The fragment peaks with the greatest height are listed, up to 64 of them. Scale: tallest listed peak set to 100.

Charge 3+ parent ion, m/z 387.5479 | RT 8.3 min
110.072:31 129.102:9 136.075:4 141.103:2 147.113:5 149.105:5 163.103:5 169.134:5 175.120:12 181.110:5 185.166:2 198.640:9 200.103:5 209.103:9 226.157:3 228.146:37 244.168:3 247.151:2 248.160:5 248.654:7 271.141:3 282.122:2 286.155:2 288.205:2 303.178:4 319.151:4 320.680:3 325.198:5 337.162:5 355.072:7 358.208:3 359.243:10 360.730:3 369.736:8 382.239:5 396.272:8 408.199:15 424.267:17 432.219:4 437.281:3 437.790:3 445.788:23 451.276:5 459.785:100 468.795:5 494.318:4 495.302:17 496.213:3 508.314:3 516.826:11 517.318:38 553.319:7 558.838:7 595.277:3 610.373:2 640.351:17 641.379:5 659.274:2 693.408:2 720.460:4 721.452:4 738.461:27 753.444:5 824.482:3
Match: HAQAISGHALR
Probability: 0.99
PTMs: none | Chemical formula: C49H81N19O14 | Calculated mass: 1159.6210 Da | Matched intensity: 24% | Backbone bonds with an ion: 9 of 10 | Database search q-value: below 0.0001 | Source protein: Protein deacetylase HDAC6 (HDAC6, A0A3Q1MFK1) | Residues: 723-733 | Neutral mass: 1159.622 Da | Residues the ladder does not order: H1-A2
Ion assignments: 175.120 = y1+, 288.205 = y2+, 359.243 = y3+, 248.654 = y4++, 553.319 = y5+, 640.351 = y6+, 320.680 = y6++, 753.444 = y7+, 824.482 = y8+, 209.103 = b2+, 337.162 = b3+, 408.199 = b4+, 319.151 = b3-H2O+, 181.110 = a2+, 271.141 = AQA internal, 282.122 = SGH internal, 110.072 = immonium H

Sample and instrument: Biological source: Bos taurus. Conditions of this sample: strain: Holstein; material: rumen epithelium. The enzyme used for digestion was trypsin. Instrument = Q Exactive HF; fragmentation = HCD.